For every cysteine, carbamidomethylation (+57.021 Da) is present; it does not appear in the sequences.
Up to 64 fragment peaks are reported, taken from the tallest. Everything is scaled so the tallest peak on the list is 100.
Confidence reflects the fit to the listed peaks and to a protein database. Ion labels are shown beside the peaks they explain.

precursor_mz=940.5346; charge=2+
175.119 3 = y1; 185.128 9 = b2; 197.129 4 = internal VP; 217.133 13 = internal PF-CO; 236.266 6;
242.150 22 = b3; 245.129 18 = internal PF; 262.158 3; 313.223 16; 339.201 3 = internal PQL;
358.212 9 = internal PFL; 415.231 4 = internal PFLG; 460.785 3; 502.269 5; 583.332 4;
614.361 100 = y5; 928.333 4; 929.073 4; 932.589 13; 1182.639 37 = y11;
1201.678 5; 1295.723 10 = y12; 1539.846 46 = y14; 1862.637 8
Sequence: LAGVPFLGSVPLDPQLTR, probability 90%
Formula: C87H142N22O24
Calculated monoisotopic mass: 1879.0567 Da
Mass error: -1.1 ppm
Share of listed intensity explained: 80%
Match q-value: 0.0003
Protein: Cytosolic Fe-S cluster assembly factor NUBP2 (Nubp2, Q68FS1)
Location: 217-234
Species: Rattus norvegicus
Precursor neutral mass: 1879.055 Da
Residues the ladder does not order: L1-A2, P5-F6, G8-D13, P14-T17

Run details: Sample from Rattus norvegicus. Digestion protease: trypsin. Data acquired on Q Exactive.